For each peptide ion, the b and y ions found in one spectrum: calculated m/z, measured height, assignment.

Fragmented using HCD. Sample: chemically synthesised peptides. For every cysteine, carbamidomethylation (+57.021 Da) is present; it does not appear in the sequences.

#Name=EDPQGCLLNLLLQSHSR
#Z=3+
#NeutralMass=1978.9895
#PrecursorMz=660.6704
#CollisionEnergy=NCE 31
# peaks
• 175.119  5 y1
• 200.109  1 y3 2+
• 243.625  3 y4 2+
• 245.077  10 b2
• 262.151  12 y2
• 307.654  3 y5 2+
• 364.196  12 y6 2+
• 399.210  13 y3
• 420.738  8 y7 2+
• 470.188  1 b4
• 477.280  5 y8 2+
• 486.242  40 y4
• 534.301  9 y9 2+
• 590.844  9 y10 2+
• 614.300  67 y5
• 647.385  9 y11 2+
• 687.240  2 b6
• 727.385  100 y6
• 755.912  42 y13 2+
• 800.324  2 b7
• 819.941  10 y14 2+
• 840.469  50 y7
• 868.467  29 y15 2+
• 913.408  1 b8
• 953.553  16 y8
• 1027.451  2 b9
• 1067.596  26 y9
• 1140.535  2 b10
• 1180.680  9 y10
• 1293.764  3 y11
• 1453.794  1 y12
• 1510.816  3 y13

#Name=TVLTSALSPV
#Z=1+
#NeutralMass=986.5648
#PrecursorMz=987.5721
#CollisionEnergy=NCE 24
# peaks
• 215.139  8 y2
• 302.171  5 y3
• 314.207  2 b3
• 415.255  5 y4
• 486.292  6 y5
• 502.287  4 b5
• 573.324  43 y6
• 674.372  9 y7
• 686.408  46 b7
• 773.440  100 b8
• 787.456  4 y8
• 870.493  2 b9

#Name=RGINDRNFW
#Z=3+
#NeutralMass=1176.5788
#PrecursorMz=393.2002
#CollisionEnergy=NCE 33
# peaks
• 205.097  25 y1
• 214.130  8 b2
• 327.214  15 b3
• 352.166  4 y2
• 356.696  56 b6 2+
• 413.718  100 b7 2+
• 441.257  9 b4
• 487.252  23 b8 2+
• 556.284  26 b5
• 622.310  3 y4
• 712.385  2 b6
• 737.337  3 y5
• 826.428  2 b7

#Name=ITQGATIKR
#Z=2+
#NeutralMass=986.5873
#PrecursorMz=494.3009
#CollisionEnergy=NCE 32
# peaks
• 175.119  19 y1
• 215.139  19 b2
• 294.695  3 y5 2+
• 303.214  6 y2
• 323.206  2 y6 2+
• 343.198  1 b3
• 387.235  23 y7 2+
• 400.219  2 b4
• 416.298  5 y3
• 437.759  57 y8 2+
• 517.346  19 y4
• 588.383  14 y5
• 645.404  100 y6
• 773.463  89 y7
• 874.510  37 y8

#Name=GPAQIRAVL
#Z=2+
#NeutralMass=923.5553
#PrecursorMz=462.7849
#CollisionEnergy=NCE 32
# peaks
• 132.102  9 y1
• 155.081  43 b2
• 226.119  16 b3
• 231.170  3 y2
• 312.185  4 b6 2+
• 347.703  5 b7 2+
• 354.177  6 b4
• 397.238  2 b8 2+
• 434.274  14 y8 2+
• 458.309  21 y4
• 571.393  45 y5
• 623.362  8 b6
• 694.399  16 b7
• 699.451  63 y6
• 770.488  100 y7
• 793.468  11 b8